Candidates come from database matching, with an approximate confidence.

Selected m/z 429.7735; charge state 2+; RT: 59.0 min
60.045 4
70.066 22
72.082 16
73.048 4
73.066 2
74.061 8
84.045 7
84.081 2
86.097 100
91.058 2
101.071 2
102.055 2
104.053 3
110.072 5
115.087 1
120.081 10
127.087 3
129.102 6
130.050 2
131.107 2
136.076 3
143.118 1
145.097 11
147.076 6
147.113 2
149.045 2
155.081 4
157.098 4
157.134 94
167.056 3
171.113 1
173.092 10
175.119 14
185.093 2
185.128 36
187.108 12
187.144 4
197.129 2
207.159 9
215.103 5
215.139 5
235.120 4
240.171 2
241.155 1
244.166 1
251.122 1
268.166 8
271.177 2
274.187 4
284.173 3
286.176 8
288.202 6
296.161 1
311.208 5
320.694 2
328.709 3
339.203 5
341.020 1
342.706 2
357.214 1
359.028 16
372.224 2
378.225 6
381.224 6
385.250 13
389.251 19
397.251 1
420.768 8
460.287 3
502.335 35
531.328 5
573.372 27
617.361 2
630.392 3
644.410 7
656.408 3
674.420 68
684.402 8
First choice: ALTALTLR - 0.99
Formula: C38H71N11O11
Calculated mass: 857.5335 Da
Mass error: -1.2 ppm
Backbone bonds with an ion: 6 of 7
Observed mass: 857.532 Da
Order not shown by the fragments: A1-L2
Ions assigned:
* 74.061 = imm. T
* 86.097 = imm. L/I
* 145.097 = TA-CO internal
* 155.081 = TA-H2O internal
* 157.134 = a2
* 173.092 = TA internal
* 175.119 = y1
* 185.128 = b2
* 187.144 = LT-CO internal
* 197.129 = LT-H2O internal
* 215.139 = LT internal
* 268.166 = b3-H2O
* 271.177 = y2-NH3
* 286.176 = b3
* 288.202 = y2
* 328.709 = y6-H2O++
* 339.203 = b4-H2O
* 357.214 = b4
* 372.224 = y3-NH3
* 385.250 = y7-H2O++
* 389.251 = y3
* 420.768 = prec-H2O++
* 502.335 = y4
* 573.372 = y5
* 656.408 = y6-H2O
* 674.420 = y6

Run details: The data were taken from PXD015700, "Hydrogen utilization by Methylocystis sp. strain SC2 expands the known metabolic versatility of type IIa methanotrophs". organism=Methylocystis hydrogenophila. Recorded for this sample: strain: SC2; material: cells. Enzyme: trypsin. The peptides were measured on Q Exactive.